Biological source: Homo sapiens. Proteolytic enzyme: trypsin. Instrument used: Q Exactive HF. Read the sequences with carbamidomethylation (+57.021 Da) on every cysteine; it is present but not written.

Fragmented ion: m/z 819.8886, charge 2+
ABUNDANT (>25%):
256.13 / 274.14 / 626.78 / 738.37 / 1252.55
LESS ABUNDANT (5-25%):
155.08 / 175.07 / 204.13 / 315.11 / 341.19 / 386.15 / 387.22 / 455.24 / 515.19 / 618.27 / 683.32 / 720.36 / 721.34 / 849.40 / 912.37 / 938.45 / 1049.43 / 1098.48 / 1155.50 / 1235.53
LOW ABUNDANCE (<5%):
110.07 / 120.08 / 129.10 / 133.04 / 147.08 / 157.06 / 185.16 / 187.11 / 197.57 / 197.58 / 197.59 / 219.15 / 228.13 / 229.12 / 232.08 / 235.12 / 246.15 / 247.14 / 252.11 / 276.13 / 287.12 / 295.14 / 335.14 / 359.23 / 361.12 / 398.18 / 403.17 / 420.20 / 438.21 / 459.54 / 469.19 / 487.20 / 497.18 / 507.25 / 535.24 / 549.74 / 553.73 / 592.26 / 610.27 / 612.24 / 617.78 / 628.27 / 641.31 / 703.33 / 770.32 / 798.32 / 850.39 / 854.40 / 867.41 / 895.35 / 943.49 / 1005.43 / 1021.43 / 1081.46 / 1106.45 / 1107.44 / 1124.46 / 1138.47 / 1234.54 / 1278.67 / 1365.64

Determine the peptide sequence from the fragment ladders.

The precursor at m/z 819.8886 with charge 2+ has a neutral mass of 1637.763 Da.

y ions in order from the C-terminus, measured from water plus a proton (19.018):
y2 204.13: +185.11 = possibly G + K
y3 341.19: +137.06 = H
y4 455.24: +114.05 = N
y5 641.31: +186.07 = W
y6 738.37: +97.06 = P
y7 867.41: +129.04 = E
y8 938.45: +71.04 = A
y9 1098.48: +160.03 = C(+57.02)
y10 1155.50: +57.02 = G
y11 1252.55: +97.05 = P
y12 1365.64: +113.09 = L/I
Step from the last y ion to MH+: 273.13 = possibly C(+57.02) + L/I, or S + W

Starting from a proton (1.007), the b series reads from the N-terminus:
b2 175.07: +174.06 = tentatively S + S
b3 274.14: +99.07 = V
b4 387.22: +113.08 = L/I

That gives (174.06 Da)VLPGCAEPWNH(185.11 Da); these steps do not settle the rest. Any L could be I.

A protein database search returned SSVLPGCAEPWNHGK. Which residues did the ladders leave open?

SS accounts for the 174.06 gap (calc. 174.064).
GK accounts for the 185.11 gap (calc. 185.116).
Whole peptide: calculated 1637.762 Da, measured 1637.763.

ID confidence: almost certain, 99%
Fragment assignments: 256.13: b(3)-H2O, 1252.55: y(11), 738.37: y(6), 274.14: b(3), 626.78: y(11)^2, 515.19: internal-PGCAE, 1155.50: y(10), 315.11: internal-PGC, 938.45: y(8), 1235.53: y(11)-NH3, 341.19: y(3), 721.34: y(6)-NH3, 175.07: b(2), 386.15: internal-PGCA, 204.13: y(2), 455.24: y(4), 618.27: y(11)-NH3^2, 849.40: y(7)-H2O, 1098.48: y(9), 155.08: internal-PG, 683.32: y(12)^2, 387.22: b(4), 867.41: y(7), 535.24: internal-PWNH, 617.78: y(11)-H2O^2, 1234.54: y(11)-H2O, 129.10: y(1)-H2O, 157.06: b(2)-H2O, 359.23: a(4), 1365.64: y(12), 398.18: internal-PWN, 133.04: C(cam) immonium, 1138.47: y(10)-NH3, 246.15: a(3), 592.26: internal-PWNHG, 361.12: internal-CAE, 252.11: internal-NH, 110.07: H immonium, 641.31: y(5), 549.74: y(9)^2, 232.08: internal-CA, 1081.46: y(9)-NH3, 187.11: y(2)-NH3, 850.39: y(7)-NH3, 147.08: a(2), 438.21: y(4)-NH3, 612.24: internal-PGCAEP